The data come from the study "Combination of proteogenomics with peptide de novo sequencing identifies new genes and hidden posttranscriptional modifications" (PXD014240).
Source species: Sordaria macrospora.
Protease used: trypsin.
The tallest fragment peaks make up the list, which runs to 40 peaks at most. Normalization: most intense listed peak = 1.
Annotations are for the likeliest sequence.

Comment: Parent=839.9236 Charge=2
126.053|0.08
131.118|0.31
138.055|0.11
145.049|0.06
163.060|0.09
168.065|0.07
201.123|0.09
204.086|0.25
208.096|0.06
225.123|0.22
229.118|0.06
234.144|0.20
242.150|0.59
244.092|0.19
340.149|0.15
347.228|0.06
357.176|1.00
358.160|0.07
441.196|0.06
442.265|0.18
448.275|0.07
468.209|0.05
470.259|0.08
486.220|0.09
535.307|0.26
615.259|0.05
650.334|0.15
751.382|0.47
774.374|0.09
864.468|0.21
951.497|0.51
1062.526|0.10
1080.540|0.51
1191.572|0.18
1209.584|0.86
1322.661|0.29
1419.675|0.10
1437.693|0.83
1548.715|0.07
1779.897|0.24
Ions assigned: 234.14 [y2+ +SK]; 347.23 [y3+ +I]; 448.28 [y4+ +T]; 535.31 [y5+ +S]; 650.33 [y6+ +D]; 751.38 [y7+ +T]; 864.47 [y8+ +I]; 951.50 [y9+ +S]; 1080.54 [y10+ +E]; 1209.58 [y11+ +E]; 1322.66 [y12+ +I]; 1437.69 [y13+ +D]; 242.15 [b2+ +LQ]; 357.18 [b3+ +D]; 470.26 [b4+ +I]; 1062.53 [y10-H2O+]; 1191.57 [y11-H2O+]; 1419.68 [y13-H2O+]; 1548.72 [y14-NH3+]; 774.37 [y14-H2O++]; 225.12 [b2-NH3+]; 340.15 [b3-NH3+]; 442.27 [a4+]; 201.12 [int SI]; 229.12 [int DI]; 244.09 [int QD]; 358.16 [int DIE]; 486.22 [int QDIE]
Potential peptides:
#1 LQDIEESITDSTISK | confident, 99%
PTMs: none
Molecular formula: C70H119N17O30
Monoisotopic mass: 1677.8309 Da